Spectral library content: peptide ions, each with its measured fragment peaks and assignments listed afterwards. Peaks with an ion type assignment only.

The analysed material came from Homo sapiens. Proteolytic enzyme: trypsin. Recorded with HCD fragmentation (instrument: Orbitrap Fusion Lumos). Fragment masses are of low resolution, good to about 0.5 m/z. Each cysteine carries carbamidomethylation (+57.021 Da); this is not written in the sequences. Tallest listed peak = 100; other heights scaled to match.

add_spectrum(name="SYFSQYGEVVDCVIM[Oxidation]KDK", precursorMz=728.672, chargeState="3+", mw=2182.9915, data=[(120.12,24,"immonium F"),(136.08,9,"immonium Y"),(223.15,100,"a2"),(251.12,33,"b2"),(390.30,4,"y3"),(398.22,9,"b3"),(537.34,8,"y4"),(650.43,6,"y5"),(704.88,16,"y12^2"),(786.42,26,"y13^2"),(841.46,5,"y14-H2O^2"),(850.46,9,"y14^2"),(894.00,34,"y15^2"),(909.46,8,"y7"),(910.49,6,"y7 M+1"),(958.49,5,"y16-H2O^2"),(967.95,45,"y16^2"),(1024.47,16,"y8"),(1025.45,8,"y8 M+1"),(1123.52,15,"y9"),(1124.53,8,"y9 M+1"),(1222.61,8,"y10"),(1223.55,6,"y10 M+1"),(1408.64,6,"y12"),(1409.65,4,"y12 M+1")])
ID confidence: near certain